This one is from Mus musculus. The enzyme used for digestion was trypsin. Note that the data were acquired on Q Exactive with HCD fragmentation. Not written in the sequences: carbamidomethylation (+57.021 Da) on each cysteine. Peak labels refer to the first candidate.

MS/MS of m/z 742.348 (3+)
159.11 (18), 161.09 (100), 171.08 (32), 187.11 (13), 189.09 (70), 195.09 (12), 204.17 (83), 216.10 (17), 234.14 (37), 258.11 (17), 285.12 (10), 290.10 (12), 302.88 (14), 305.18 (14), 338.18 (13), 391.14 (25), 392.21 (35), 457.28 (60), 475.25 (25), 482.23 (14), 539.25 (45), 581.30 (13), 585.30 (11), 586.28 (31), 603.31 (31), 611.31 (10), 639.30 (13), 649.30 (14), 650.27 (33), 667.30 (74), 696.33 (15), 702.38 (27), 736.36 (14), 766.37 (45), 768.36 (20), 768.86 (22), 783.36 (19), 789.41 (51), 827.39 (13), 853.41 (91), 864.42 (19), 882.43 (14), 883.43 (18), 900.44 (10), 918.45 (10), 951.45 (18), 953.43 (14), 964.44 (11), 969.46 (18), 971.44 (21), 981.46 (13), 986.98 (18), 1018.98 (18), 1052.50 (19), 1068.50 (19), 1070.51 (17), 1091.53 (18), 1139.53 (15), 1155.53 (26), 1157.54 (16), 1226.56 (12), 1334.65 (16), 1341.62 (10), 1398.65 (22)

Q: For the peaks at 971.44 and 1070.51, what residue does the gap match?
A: Between the peaks lies a gap of 99.07, matching valine (V), for which the residue mass is 99.07.

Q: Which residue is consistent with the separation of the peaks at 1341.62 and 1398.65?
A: The residue matching the gap of 57.03 is glycine (G), residue mass 57.02.

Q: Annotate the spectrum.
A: 234.14 y2 +SK; 305.18 y3 +A; 392.21 y4 +S; 539.25 y5 +M(ox); 667.30 y6 +Q; 766.37 y7 +V; 853.41 y8 +S; 981.46 y9 +Q; 1068.50 y10 +S; 1155.53 y11 +S; 1341.62 y13 +SV; 1398.65 y14 +G; 768.36 y15^2+ +H; 1018.98 y20^2+; 189.09 b2 +TS; 391.14 b4 +SD; 827.39 b8; 971.44 b10 +GS; 1070.51 b11 +V; 1157.54 b12 +S; 475.25 y5-CH4SO; 603.31 y6-CH4SO; 649.30 y6-H2O; 650.27 y6-NH3; 702.38 y7-CH4SO; 789.41 y8-CH4SO; 964.44 y9-NH3; 482.23 y9-H2O^2+; 1091.53 y11-CH4SO; 1334.65 y14-CH4SO; 736.36 y15-CH4SO^2+; 986.98 y20-CH4SO^2+; 171.08 b2-H2O; 258.11 b3-H2O; 953.43 b10-H2O; 1052.50 b11-H2O; 1139.53 b12-H2O; 1226.56 b13-H2O; 161.09 a2; 159.11 int. VS-CO; 187.11 int. VS; 195.09 int. HG; 216.10 int. SQ; 290.10 int. SSD; 338.18 int. SLH; 768.86 y15^2+ isotope

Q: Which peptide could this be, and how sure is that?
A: TSSDVSLHGSVSSQSVQM(ox)SASK [99%]

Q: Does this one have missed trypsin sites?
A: It has none.

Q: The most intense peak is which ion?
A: Peak at m/z 161.09, assigned a2: the first 2 residues (TS), charge 1+, minus CO.